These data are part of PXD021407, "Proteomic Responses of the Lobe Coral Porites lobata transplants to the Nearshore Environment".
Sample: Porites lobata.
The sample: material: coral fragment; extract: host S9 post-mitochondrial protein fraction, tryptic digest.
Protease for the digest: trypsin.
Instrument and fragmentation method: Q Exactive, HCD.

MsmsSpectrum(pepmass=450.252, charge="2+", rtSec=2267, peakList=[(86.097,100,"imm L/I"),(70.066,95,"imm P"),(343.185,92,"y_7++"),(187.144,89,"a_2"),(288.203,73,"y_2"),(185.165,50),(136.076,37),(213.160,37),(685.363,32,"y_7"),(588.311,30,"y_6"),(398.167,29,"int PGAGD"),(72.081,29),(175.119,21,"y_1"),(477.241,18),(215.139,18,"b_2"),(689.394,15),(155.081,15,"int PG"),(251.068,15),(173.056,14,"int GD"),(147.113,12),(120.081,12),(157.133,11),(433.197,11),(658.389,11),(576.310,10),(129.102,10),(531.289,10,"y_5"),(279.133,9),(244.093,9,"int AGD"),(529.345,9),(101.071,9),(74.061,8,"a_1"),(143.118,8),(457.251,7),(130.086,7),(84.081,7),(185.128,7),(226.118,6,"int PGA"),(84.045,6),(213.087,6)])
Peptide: TLPGAGDIR
Confidence: 99%
PTMs: none | Theoretical neutral mass: 898.4872 Da | Share of listed intensity explained: 64% | Bond coverage: 5 of 8 | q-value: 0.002 | Protein: Thypedin (PLOB_00027377, A0ABN8NT82) | Position in protein: 335-343 | Species: Porites lobata | Measured neutral mass: 898.489 Da | Peptide ends: one end was not made by the enzyme | Stretches of unproven order: T1-L2, A5-D7